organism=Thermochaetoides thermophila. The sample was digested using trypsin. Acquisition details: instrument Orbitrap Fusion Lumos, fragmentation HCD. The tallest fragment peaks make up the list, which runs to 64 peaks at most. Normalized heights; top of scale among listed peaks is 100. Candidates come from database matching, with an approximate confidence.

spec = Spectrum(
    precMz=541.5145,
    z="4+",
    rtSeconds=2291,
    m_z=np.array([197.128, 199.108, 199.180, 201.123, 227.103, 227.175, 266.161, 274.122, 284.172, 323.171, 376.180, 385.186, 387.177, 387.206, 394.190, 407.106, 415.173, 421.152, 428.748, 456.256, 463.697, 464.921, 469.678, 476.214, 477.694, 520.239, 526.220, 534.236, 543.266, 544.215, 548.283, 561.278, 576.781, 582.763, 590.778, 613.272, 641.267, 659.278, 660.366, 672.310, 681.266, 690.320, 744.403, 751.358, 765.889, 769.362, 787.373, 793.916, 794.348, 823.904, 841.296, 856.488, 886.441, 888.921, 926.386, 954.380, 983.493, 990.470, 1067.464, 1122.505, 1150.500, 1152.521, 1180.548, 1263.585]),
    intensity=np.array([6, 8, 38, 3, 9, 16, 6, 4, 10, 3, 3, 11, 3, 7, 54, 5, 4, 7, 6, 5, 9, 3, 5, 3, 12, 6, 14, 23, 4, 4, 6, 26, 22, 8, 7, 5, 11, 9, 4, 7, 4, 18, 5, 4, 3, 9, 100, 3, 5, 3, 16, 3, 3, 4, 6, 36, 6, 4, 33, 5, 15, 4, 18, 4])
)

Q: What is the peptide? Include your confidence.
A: ILC(cam)MDYRDIPVPEGGYHK (high, 99%)

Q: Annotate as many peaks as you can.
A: int(PV) at 197.128 | int(PE-CO) at 199.108 | a(2)+ at 199.180 | int(PE) at 227.103 | b(2)+ at 227.175 | y(2)-H2O+ at 266.161 | int(LC(cam)) at 274.122 | y(2)+ at 284.172 | y(7)-H2O++ at 385.186 | b(3)+ at 387.206 | y(7)++ at 394.190 | int(C(cam)MD) at 407.106 | int(GGYH) at 415.173 | b(8)++ at 534.236 | int(YRDI) at 548.283 | y(5)+ at 561.278 | b(9)++ at 590.778 | int(PEGGYH) at 641.267 | y(6)-H2O+ at 672.310 | y(6)+ at 690.320 | y(13)++ at 765.889 | y(7)-H2O+ at 769.362 | y(7)+ at 787.373 | y(8)+ at 886.441 | y(15)++ at 888.921 | y(9)+ at 983.493 | b(8)+ at 1067.464 | b(9)+ at 1180.548

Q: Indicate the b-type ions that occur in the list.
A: b2, b3, b8 and b9.

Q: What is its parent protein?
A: sphingolipid C(9)-methyltransferase (CTHT_0071450, G0SFN1, Chaetomium thermophilum), residues 315 to 332.

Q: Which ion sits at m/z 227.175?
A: Identity of m/z 227.175: b(2)+ - the first 2 residues (IL), charge 1+.

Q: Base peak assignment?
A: The ion y(7)+ gives the peak at m/z 787.373; it corresponds to the last 7 residues (PEGGYHK), charge 1+.